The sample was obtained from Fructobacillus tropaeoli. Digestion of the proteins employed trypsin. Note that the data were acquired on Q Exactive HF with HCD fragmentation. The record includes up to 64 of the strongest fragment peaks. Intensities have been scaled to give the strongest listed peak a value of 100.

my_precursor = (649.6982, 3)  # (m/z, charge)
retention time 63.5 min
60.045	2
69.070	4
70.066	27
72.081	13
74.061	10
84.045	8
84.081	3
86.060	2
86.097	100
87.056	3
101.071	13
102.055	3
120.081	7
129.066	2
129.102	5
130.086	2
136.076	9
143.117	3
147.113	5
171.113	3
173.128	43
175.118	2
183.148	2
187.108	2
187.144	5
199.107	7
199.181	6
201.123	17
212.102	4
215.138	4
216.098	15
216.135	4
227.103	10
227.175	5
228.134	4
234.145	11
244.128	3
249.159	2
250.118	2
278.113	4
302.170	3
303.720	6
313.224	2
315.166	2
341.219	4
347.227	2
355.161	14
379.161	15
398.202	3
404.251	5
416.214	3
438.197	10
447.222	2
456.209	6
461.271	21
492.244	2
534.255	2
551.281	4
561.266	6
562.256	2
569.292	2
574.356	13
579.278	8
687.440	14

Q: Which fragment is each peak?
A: {"a1": 60.045, "imm(P)": 70.066, "y1(2+)": 74.061, "imm(E-H2O)": 84.045, "imm(K-NH3)": 84.081, "imm(L/I)": 86.097, "imm(N)": 87.056, "imm(Q)": 101.071, "imm(E)": 102.055, "y1-H2O": 129.102, "y1-NH3": 130.086, "imm(Y)": 136.076, "int IG-CO": 143.117, "y1": 147.113, "int IG": 171.113, "a2": 173.128, "int IT-CO": 187.144, "int PE-CO": 199.107, "int IL-CO": 199.181, "b2": 201.123, "int IT": 215.138, "int TN": 216.098, "y2-H2O": 216.135, "int PE": 227.103, "int IL": 227.175, "int IGG": 228.134, "y2": 234.145, "int NY-CO": 250.118, "int NY": 278.113, "b3": 302.170, "int GGLS": 315.166, "int LIGG": 341.219, "y3": 347.227, "int PEQ": 355.161, "int TNY": 379.161, "b4-H2O": 398.202, "y4": 404.251, "b4": 416.214, "int PEQT": 456.209, "y5": 461.271, "int ITNY": 492.244, "a5": 551.281, "b5-H2O": 561.266, "b5-NH3": 562.256, "int PEQTI": 569.292, "y6": 574.356, "b5": 579.278, "y7": 687.440}

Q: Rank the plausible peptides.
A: {"SITNYIPEQTILIGGLSK": "confident, 99%"}

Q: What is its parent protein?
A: Aminotransferase (R53137_KAKDMLNK_00161, A0ABN9YJD2), residues 223 to 240; the same sequence is also encoded elsewhere (other genes: 1).

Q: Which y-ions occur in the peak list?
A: y1, y2, y3, y4, y5, y6 and y7.

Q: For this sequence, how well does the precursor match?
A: m/z calculated: 649.6981. Resulting error: +0.2 ppm.